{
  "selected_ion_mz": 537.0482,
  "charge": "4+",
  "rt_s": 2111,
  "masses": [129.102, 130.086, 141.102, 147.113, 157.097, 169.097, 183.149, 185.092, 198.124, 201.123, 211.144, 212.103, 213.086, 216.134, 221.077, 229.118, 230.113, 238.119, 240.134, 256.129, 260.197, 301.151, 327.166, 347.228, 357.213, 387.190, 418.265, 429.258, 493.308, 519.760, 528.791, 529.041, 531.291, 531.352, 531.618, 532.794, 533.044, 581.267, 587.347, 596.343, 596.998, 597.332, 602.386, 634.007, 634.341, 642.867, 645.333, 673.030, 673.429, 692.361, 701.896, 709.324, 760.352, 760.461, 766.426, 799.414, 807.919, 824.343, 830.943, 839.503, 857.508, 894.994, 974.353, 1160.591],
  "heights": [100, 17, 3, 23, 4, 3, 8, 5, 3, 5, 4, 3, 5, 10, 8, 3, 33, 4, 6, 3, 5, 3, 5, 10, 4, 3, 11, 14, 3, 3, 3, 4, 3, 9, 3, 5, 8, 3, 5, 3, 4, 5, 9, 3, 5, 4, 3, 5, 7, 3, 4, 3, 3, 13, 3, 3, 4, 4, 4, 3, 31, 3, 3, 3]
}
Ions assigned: 129.102 = y1-18 | 230.113 = TQ internal | 857.508 = y9 | 147.113 = y1 | 130.086 = y1-17 | 429.258 = y9^2+ | 760.461 = y8 | 418.265 = y4 | 216.134 = SK internal | 347.228 = y3 | 602.386 = y6 | 531.352 = y5 | 533.044 = p-17^4+ iso1 | 673.429 = y7 | 201.123 = y4-17^2+ | 260.197 = y2 | 532.794 = p-17^4+ | 327.166 = PSAA internal | 587.347 = y12^2+ | 597.332 = b5-17 | 185.092 = PS internal | 673.030 = y19^3+ | 357.213 = b3 | 701.896 = y14^2+ | 807.919 = b15^2+ | 211.144 = b2-17 | 157.097 = PS-28 internal | 830.943 = y16^2+ | 642.867 = y13-17^2+ | 596.998 = y17^3+ | 238.119 = PSA-18 internal | 229.118 = VE internal | 493.308 = y10^2+ | 839.503 = y9-18 | 1160.591 = b10 | 766.426 = y15^2+ | 894.994 = y17^2+ | 212.103 = TQ-18 internal | 256.129 = PSA internal | 387.190 = EKE internal | 596.343 = b5-18 | 799.414 = b15-17^2+ | 198.124 = SK-18 internal
Ranking:
1) KVEKEETQTSKPSAALASLK | 0.99
Modifications: none
Mass error: -2.4 ppm
Matched intensity: 84%
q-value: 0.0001
Neutral mass: 2144.164 Da

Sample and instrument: The sample analysed here came from Marchantia polymorpha. The peptides result from digestion with trypsin. Fragment spectra were generated by HCD and measured on Orbitrap Exploris 480.